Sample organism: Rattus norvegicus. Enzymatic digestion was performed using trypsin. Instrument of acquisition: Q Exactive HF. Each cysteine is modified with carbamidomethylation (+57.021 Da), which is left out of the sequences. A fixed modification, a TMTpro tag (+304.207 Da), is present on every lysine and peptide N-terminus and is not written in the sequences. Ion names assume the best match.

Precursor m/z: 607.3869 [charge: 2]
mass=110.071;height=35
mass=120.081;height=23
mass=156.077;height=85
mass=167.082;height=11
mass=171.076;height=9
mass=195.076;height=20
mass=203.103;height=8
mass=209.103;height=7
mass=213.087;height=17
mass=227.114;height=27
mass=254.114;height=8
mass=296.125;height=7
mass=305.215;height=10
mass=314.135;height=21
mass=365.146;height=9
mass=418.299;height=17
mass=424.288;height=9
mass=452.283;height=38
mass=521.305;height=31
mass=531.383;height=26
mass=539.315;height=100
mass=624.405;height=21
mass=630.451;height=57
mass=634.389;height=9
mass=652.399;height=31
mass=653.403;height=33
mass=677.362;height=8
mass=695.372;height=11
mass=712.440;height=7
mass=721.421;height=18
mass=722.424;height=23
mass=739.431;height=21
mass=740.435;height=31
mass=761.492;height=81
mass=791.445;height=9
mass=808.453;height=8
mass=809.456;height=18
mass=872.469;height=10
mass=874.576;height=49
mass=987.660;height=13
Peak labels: y1 (156.077), b4 (761.492), b3 (630.451), b5 (874.576), imm H (110.071), y2 (227.114), b2 (531.383), b1 (418.299), b6 (987.660), whole tag (305.215), y2-H2O (209.103)
Best candidate: LLVMLLAH (99%)
Modified residues: only the fixed ones
Formula: C51[13C]7H101N11[15N]2O12S
Theoretical neutral mass: 1212.7589 Da
Mass error: +0.3 ppm
Share of listed intensity explained: 42%
Cleavages seen: 7 of 7
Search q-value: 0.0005
Precursor neutral mass: 1212.759 Da
Cleavage: one end was not made by the enzyme